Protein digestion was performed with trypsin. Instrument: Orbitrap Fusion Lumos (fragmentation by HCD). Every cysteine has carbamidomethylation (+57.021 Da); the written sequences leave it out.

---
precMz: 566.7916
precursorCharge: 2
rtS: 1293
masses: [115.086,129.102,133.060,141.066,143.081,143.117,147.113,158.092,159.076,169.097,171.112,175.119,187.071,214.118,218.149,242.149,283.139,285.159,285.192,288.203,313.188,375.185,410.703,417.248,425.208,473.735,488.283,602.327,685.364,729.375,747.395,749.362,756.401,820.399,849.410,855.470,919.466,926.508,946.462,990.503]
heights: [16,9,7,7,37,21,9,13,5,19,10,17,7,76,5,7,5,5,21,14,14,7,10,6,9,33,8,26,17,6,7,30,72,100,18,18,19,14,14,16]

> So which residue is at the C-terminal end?
R, that is, arginine.

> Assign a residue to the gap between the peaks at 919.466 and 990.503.
Between the peaks lies a gap of 71.037, matching alanine (A), for which the residue mass is 71.037.

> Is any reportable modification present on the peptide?
Yes, list oxidation on M6.

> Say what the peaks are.
| m/z | ion |
|---|---|
| 820.399 | y7 |
| 214.118 | b3 |
| 756.401 | y7-64 |
| 143.081 | b2 |
| 749.362 | y6 |
| 602.327 | y5 |
| 143.117 | int(AV-28) |
| 285.192 | a4 |
| 919.466 | y8 |
| 855.470 | y8-64 |
| 685.364 | y6-64 |
| 175.119 | y1 |
| 115.086 | a2 |
| 990.503 | y9 |
| 313.188 | b4 |
| 288.203 | y2 |
| 926.508 | y9-64 |
| 158.092 | y1-17 |
| 171.112 | int(AV) |
| 410.703 | y7^2 |
| 488.283 | y4 |
| 375.185 | y6^2 |
| 242.149 | int(AAV) |
| 417.248 | y3 |

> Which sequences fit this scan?
AAAVAM[+15.9949]NAEIR
ID confidence: 0.99